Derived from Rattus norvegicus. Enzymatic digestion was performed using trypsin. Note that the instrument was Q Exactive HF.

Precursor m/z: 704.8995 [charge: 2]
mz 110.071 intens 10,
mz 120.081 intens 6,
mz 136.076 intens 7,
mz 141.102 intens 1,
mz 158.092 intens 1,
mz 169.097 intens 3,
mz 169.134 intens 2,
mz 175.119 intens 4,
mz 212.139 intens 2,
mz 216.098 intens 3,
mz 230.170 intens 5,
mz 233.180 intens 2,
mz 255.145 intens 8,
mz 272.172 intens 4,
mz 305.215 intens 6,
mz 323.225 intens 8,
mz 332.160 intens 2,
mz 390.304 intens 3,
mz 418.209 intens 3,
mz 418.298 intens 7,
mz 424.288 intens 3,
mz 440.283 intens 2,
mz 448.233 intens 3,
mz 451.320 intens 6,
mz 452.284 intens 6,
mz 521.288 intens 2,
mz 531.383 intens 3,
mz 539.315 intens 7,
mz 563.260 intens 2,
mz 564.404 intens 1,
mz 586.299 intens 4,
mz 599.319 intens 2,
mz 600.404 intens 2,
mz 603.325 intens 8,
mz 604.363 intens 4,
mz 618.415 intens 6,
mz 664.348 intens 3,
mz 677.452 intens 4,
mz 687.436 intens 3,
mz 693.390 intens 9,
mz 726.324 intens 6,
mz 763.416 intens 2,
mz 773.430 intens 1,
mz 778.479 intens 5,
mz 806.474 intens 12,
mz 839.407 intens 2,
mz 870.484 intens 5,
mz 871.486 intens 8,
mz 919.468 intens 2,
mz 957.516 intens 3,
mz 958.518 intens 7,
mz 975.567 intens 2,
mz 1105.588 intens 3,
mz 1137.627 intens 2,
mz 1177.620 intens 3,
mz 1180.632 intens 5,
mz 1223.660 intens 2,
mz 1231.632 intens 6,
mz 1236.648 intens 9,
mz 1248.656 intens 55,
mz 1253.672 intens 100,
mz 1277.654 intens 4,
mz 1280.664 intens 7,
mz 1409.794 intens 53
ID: [+304.2071]-FSPGIPAYPR
How sure: secure, 99%
Calculated monoisotopic mass: 1407.7835 Da | Mass error: +0.7 ppm | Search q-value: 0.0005 | Protein match: Coenzyme Q-binding protein COQ10 homolog B, mitochondrial (Coq10a, A0A0G2JYY6) | Protein's organism: Rattus norvegicus | Residues whose order the peaks leave open: P6-Y8
Fragment annotation: 120.081 [F immonium]; 136.076 [Y immonium]; 158.092 [y1-17]; 175.119 [y1]; 255.145 [y2-17]; 272.172 [y2]; 305.215 [tag ion]; 418.209 [y3-17]; 424.288 [a1]; 452.284 [b1]; 539.315 [b2]; 586.299 [y5-17]; 603.325 [y5]; 693.390 [b4]; 773.430 [y7]; 778.479 [a5]; 806.474 [b5]; 870.484 [y8]; 957.516 [y9]; 1137.627 [b8]